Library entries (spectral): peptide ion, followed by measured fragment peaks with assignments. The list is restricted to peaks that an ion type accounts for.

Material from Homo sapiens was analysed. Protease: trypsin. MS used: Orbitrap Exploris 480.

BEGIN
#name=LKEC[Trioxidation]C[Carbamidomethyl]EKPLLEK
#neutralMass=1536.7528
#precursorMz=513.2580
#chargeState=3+
MZ | relative abundance | Annotation
113.084 | 36 | b2-NH3++
129.102 | 1000 | y1-H2O
133.044 | 88 | imm. C(cam)
147.113 | 148 | y1
242.183 | 82 | b2
258.145 | 117 | y2-H2O
276.156 | 98 | y2
300.189 | 35 | y5++
324.228 | 39 | internal-PLL
355.723 | 19 | y6-NH3++
364.239 | 35 | y6++
371.228 | 49 | b3
389.240 | 94 | y3
419.755 | 30 | y7-H2O++
428.760 | 22 | y7++
502.322 | 37 | y4
508.775 | 141 | y8++
575.266 | 21 | b9++
599.376 | 549 | y5
712.841 | 285 | y11++
727.471 | 99 | y6
811.300 | 25 | b6
856.511 | 60 | y7
1167.537 | 23 | y9
END
Estimated probability: 0.90

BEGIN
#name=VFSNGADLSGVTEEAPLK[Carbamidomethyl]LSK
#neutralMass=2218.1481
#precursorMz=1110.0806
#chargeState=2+
MZ | relative abundance | Annotation
120.081 | 168 | imm. F
147.113 | 66 | y1
202.083 | 54 | internal-SN
219.149 | 216 | a2
234.144 | 125 | y2
247.144 | 158 | b2
316.166 | 29 | b3-H2O
334.176 | 51 | b3
347.229 | 153 | y3
396.260 | 226 | internal-PLK[Carbamidomethyl]
406.172 | 34 | internal-FSNG
430.208 | 35 | b4-H2O
488.211 | 53 | b5-NH3
505.237 | 48 | b5
532.342 | 216 | y4
691.304 | 156 | b7
742.482 | 913 | y6
776.396 | 34 | a8
787.368 | 77 | b8-NH3
804.388 | 58 | b8
813.519 | 393 | y7
873.404 | 48 | b9-H2O
891.422 | 32 | b9
924.543 | 43 | y8-H2O
930.428 | 56 | b10-H2O
942.563 | 221 | y8
948.439 | 54 | b10
978.008 | 49 | y19-H2O++
987.014 | 124 | y19++
1029.493 | 50 | b11-H2O
1047.510 | 48 | b11
1071.604 | 235 | y9
1101.074 | 105 | parent-H2O++
1154.644 | 61 | y10-H2O
1172.652 | 858 | y10
1271.721 | 175 | y11
1310.735 | 48 | y12-H2O
1328.743 | 736 | y12
1397.764 | 80 | y13-H2O
1415.774 | 1000 | y13
1510.848 | 34 | y14-H2O
1528.859 | 324 | y14
1625.864 | 55 | y15-H2O
1643.884 | 363 | y15
1714.923 | 92 | y16
1771.943 | 136 | y17
1973.014 | 50 | y19
END
Estimated probability: 0.90

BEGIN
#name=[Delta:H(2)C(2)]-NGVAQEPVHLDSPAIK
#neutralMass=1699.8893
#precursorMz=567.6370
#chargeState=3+
MZ | relative abundance | Annotation
110.072 | 216 | imm. H
113.071 | 150 | a1
141.066 | 72 | b1
147.113 | 618 | y1
170.093 | 428 | a2
198.088 | 1000 | b2
260.196 | 160 | y2
269.162 | 454 | a3
280.130 | 82 | b3-NH3
297.156 | 176 | b3
329.147 | 97 | internal-AQE
334.187 | 53 | internal-PVH
428.288 | 140 | y4
440.749 | 320 | y8++
490.280 | 45 | y9++
538.810 | 350 | y10++
562.300 | 89 | internal-PVHLD
594.327 | 389 | y11-H2O++
630.347 | 174 | y6
649.334 | 102 | internal-PVHLDS
658.349 | 294 | y12-H2O++
702.877 | 548 | y13++
743.422 | 353 | y7
880.489 | 367 | y8
1076.611 | 582 | y10
1187.641 | 68 | y11-H2O
1205.652 | 128 | y11
END
Estimated probability: 0.85